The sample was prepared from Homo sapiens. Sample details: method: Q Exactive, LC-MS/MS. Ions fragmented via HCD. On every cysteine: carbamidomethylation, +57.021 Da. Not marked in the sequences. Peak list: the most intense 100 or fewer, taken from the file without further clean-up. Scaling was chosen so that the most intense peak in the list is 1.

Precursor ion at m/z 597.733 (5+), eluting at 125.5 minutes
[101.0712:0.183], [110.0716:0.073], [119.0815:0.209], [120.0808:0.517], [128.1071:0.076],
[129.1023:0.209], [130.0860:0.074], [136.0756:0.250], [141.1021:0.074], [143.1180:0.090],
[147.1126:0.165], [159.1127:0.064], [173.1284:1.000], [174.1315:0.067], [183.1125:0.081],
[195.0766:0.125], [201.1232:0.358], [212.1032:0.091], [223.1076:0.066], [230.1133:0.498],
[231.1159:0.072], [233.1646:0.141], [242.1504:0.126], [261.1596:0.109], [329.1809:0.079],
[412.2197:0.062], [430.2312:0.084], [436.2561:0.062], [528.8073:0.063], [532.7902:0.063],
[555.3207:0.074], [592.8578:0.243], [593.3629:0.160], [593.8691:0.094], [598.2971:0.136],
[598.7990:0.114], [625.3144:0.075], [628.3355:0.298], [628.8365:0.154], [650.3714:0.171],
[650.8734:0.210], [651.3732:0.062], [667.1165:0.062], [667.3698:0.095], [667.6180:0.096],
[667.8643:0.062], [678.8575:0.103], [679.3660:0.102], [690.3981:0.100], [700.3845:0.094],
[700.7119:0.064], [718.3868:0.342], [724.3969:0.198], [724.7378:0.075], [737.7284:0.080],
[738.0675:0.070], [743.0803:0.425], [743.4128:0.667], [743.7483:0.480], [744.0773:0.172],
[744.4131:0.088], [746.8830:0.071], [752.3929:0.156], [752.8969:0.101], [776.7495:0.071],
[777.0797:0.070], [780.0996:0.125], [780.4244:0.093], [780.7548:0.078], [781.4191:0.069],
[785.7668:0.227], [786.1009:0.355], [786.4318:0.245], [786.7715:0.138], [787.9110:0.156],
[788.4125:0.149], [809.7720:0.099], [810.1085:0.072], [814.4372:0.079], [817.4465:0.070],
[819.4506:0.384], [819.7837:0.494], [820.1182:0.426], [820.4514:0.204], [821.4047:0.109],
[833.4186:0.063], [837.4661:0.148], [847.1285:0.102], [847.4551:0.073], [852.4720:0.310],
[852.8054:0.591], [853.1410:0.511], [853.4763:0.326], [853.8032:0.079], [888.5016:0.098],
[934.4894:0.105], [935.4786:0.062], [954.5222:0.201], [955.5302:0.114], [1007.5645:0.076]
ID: TVTQVTQGTIRPAANFDAIRDAEILRK (0.90)
Modifications: none | Monoisotopic mass: 2983.6203 Da | Explained intensity: 57% | Precursor neutral mass: 2983.629 Da
Interpreted peaks: 101.0712 = imm. Q; 120.0808 = imm. F; 129.1023 = y1-H2O; 130.0860 = y1-NH3; 147.1126 = y1; 173.1284 = a2; 174.1315 = a2 iso1; 183.1125 = b2-H2O; 201.1232 = b2; 329.1809 = int VTQ; 412.2197 = b4-H2O; 430.2312 = b4; 592.8578 = y10++; 593.3629 = y10++ iso1; 593.8691 = y10++ iso2; 650.3714 = y11++; 650.8734 = y11++ iso1; 651.3732 = y11++ iso2; 690.3981 = y18+++; 743.0803 = y20+++; 743.4128 = y20+++ iso1; 743.7483 = y20+++ iso2; 744.0773 = y20+++ iso3; 785.7668 = y21+++; 786.1009 = y21+++ iso1; 786.4318 = y21+++ iso2; 786.7715 = y21+++ iso3; 819.4506 = y22+++; 819.7837 = y22+++ iso1; 820.1182 = y22+++ iso2; 820.4514 = y22+++ iso3; 852.4720 = y23+++; 852.8054 = y23+++ iso1; 853.1410 = y23+++ iso2; 853.4763 = y23+++ iso3